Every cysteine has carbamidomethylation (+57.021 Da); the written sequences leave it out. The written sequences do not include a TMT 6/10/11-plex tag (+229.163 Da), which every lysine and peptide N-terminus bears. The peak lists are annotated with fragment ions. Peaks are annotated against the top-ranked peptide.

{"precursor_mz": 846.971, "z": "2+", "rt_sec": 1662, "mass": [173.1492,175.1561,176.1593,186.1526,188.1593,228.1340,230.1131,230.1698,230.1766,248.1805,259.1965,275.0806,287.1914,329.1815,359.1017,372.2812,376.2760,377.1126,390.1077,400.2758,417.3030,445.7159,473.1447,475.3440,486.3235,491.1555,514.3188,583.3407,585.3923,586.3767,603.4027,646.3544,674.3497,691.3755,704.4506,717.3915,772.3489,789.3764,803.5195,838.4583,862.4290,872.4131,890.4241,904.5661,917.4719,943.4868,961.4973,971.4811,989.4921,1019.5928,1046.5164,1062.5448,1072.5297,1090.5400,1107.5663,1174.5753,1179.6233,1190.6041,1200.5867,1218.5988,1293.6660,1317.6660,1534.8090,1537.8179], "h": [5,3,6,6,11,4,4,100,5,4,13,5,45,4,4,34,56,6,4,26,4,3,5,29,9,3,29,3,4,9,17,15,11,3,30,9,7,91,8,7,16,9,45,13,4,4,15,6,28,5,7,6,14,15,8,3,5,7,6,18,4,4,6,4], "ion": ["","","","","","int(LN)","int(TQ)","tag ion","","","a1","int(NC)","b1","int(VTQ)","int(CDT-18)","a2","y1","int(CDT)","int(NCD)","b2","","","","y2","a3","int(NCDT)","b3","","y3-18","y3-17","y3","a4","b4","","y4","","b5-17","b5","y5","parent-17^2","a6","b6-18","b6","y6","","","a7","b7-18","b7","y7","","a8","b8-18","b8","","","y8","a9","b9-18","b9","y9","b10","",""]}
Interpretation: GLNCDTVTQVK
Confidence in the match: 99%
Modified residues: only the fixed ones | Formula: C66[13C]8H127N17[15N]2O23S | Calculated monoisotopic mass: 1691.9282 Da | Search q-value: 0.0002 | Protein match: Plexin-A1 (Plxna1, A0A8I6AGW9) | Position in protein: 1621-1631 | Protein's organism: Rattus norvegicus | Order not shown by the fragments: none

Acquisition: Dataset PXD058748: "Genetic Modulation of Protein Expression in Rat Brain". Sample from Rattus norvegicus. Proteins were proteolysed with trypsin. Measured on Orbitrap Fusion (HCD).